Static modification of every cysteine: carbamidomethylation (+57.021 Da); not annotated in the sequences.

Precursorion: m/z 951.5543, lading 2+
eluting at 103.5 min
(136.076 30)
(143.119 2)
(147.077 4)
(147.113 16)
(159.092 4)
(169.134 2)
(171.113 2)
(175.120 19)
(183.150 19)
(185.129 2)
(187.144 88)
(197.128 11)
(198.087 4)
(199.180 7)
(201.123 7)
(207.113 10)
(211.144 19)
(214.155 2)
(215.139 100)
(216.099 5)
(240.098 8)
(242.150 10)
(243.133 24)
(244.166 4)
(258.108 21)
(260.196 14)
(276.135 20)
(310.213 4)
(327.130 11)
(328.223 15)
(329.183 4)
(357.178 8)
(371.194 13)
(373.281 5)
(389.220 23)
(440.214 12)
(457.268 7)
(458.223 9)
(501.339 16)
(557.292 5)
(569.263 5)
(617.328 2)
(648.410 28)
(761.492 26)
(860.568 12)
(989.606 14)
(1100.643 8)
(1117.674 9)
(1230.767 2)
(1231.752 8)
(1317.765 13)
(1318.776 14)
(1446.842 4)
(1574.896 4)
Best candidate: TLLEQSLQEVLFQIIK, 99%
Modified residues: none | Elemental formula: C88H148N20O26 | Calculated mass: 1901.0874 Da | Error: +3.5 ppm | Cleavages seen: 13 of 15 | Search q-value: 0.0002 | Order not shown by the fragments: T1-L2, S6-L7
Identified fragments: {"147.113": "y1", "260.196": "y2", "373.281": "y3", "501.339": "y4", "648.410": "y5", "761.492": "y6", "860.568": "y7", "989.606": "y8", "1117.674": "y9", "1317.765": "y11", "1574.896": "y13", "215.139": "b2", "328.223": "b3", "457.268": "b4", "1100.643": "y9-NH3", "197.128": "b2-H2O", "310.213": "b3-H2O", "187.144": "a2", "198.087": "QS-H2O internal", "201.123": "SL internal", "214.155": "LQ-CO internal", "216.099": "QS internal", "240.098": "EQ-H2O internal", "242.150": "LQ internal", "243.133": "LE internal", "258.108": "EQ internal", "276.135": "FQ internal", "329.183": "QSL internal", "357.178": "QEV internal", "371.194": "LEQ internal", "389.220": "LFQ internal", "458.223": "LEQS internal", "1318.776": "y11 iso1"}

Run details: The biological material was derived from Arabidopsis thaliana. Experimental condition: strain: Col-0; material: roots; treatment: naphthyl acetic acid; dose: 5 µM; time: 3 days after treatment (17 days growth); medium: 0.3x Murashige and Skoog, 1% sucrose, liquid; extract: anti-GFP co-immunoprecipitation of crosslinked microsomes. The digestion used trypsin. Mass spectrometer used: Q Exactive.